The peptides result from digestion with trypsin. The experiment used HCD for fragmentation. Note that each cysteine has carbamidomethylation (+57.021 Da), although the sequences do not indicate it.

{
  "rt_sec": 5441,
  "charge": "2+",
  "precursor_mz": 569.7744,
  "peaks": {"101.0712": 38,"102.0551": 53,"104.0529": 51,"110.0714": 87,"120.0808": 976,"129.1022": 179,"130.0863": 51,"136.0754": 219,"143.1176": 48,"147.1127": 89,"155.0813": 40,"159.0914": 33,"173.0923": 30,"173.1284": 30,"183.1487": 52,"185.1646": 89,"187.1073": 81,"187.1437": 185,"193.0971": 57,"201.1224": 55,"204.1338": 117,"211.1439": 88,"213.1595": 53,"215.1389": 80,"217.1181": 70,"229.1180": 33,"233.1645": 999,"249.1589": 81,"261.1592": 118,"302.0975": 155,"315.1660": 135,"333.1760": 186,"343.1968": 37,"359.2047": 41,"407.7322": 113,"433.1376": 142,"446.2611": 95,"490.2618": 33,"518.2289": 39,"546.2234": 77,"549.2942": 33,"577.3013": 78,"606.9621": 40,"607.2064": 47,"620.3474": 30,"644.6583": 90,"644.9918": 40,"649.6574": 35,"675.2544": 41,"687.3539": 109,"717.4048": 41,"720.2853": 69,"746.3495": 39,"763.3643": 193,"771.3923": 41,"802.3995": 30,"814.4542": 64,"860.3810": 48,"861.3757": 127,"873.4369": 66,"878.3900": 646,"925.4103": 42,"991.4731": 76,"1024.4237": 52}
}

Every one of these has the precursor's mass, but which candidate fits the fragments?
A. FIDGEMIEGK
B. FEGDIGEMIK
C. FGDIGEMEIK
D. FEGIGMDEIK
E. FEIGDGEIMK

Candidate A: FIDGEMIEGK. Matched b and y ions stand at 9 for A, 3 for B, 2 for C, 2 for D and 3 for E.

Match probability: 99%
Identified fragments: 147.1127 y(1); 204.1338 y(2); 333.1760 y(3); 446.2611 y(4); 577.3013 y(5); 763.3643 y(7); 878.3900 y(8); 991.4731 y(9); 261.1592 b(2); 129.1022 y(1)-H2O; 130.0863 y(1)-NH3; 187.1073 y(2)-NH3; 315.1660 y(3)-H2O; 860.3810 y(8)-H2O; 233.1645 a(2); 201.1224 internal-ID-CO; 229.1180 internal-ID; 302.0975 internal-DGE; 433.1376 internal-DGEM; 102.0551 immonium E; 104.0529 immonium M; 120.0808 immonium F